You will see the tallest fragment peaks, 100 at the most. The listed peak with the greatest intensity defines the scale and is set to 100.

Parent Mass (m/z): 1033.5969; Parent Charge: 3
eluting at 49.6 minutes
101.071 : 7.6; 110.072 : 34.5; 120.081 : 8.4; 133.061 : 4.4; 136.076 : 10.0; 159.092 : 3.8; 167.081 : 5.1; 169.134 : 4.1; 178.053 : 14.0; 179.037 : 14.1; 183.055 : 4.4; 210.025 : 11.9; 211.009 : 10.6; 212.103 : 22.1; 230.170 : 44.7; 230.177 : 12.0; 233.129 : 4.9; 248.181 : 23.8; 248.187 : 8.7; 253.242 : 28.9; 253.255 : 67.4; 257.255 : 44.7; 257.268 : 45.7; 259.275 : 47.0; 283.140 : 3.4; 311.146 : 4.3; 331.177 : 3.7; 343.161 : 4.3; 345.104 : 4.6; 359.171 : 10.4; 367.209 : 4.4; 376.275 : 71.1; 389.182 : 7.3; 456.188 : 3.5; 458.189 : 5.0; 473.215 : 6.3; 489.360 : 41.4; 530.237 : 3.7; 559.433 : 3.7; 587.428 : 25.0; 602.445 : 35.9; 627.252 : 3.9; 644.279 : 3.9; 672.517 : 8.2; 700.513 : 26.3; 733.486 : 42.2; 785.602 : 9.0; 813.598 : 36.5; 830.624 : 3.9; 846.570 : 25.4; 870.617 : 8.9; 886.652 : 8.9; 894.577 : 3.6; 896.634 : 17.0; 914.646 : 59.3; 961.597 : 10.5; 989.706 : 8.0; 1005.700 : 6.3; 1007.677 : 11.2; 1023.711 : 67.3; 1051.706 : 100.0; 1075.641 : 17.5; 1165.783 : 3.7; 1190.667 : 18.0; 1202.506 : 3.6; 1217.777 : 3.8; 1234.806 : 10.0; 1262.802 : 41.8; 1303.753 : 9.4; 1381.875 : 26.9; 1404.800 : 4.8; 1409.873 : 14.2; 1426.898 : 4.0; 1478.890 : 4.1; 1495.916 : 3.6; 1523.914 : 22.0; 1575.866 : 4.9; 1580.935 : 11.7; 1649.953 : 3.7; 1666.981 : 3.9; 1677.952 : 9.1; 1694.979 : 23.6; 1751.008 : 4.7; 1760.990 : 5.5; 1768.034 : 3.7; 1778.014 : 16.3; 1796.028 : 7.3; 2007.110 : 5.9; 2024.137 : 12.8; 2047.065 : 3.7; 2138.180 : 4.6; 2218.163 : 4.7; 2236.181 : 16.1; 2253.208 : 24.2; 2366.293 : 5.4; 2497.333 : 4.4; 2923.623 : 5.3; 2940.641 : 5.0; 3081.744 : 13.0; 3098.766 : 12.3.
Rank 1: (tmt)-K(tmt)IITHPNFNGNTLDNDIMLIK(tmt) 99%
Molecular formula: C131[13C]12H235N32[15N]3O38S
Calculated mass: 3097.7567 Da
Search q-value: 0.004
From protein: Trypsin (P00761)
Residues: 77-97
Measured neutral mass: 3097.769 Da
Order not shown by the fragments: P6-N7
Peak assignments: 110.072 (Imm-H), 120.081 (Imm-F), 212.103 (internal PN), 230.170 (intact tag), 343.161 (internal LDN), 345.104 (internal DND), 359.171 (internal PNF), 376.275 (y1), 458.189 (internal LDND), 473.215 (internal PNFN), 489.360 (y2), 530.237 (internal PNFNG), 559.433 (a1), 587.428 (b1), 602.445 (y3), 644.279 (internal PNFNGN), 672.517 (a2), 700.513 (b2), 733.486 (y4), 785.602 (a3), 813.598 (b3), 846.570 (y5), 886.652 (a4), 896.634 (b4-H2O), 914.646 (b4), 961.597 (y6), 1023.711 (a5), 1051.706 (b5), 1075.641 (y7), 1190.667 (y8), 1234.806 (a7), 1262.802 (b7), 1303.753 (y9), 1381.875 (a8), 1404.800 (y10), 1409.873 (b8), 1495.916 (a9), 1523.914 (b9), 1575.866 (y12), 1580.935 (b10), 1666.981 (a11), 1677.952 (b11-NH3), 1694.979 (b11), 1768.034 (a12), 1778.014 (b12-H2O), 1796.028 (b12), 2007.110 (b14-NH3), 2024.137 (b14), 2138.180 (b15), 2236.181 (b16-NH3), 2253.208 (b16), 2366.293 (b17), 2497.333 (b18), 3098.766 (p)

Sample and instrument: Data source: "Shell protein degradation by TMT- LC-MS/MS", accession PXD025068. The sample material stems from Spondylus gaederopus. Shell powder demineralised in cold acetic acid; acid-soluble and insoluble matrices combined, FASP trypsin digestion, C18 cleanup, TMT 11-plex labelling and pooling; EASY-nLC 1200 with Q Exactive HF-X, 77 min gradient, DDA top 10. Experimental condition: material: shell powder; extract: intracrystalline proteins, acid-soluble and acid-insoluble matrix combined; treatment: artificial ageing by heating at 110 °C; tmt channels: heating times 0, 1, 2, 4, 8, 16, 24, 48, 96, 240 h plus blank. Peptides were generated by digestion with trypsin.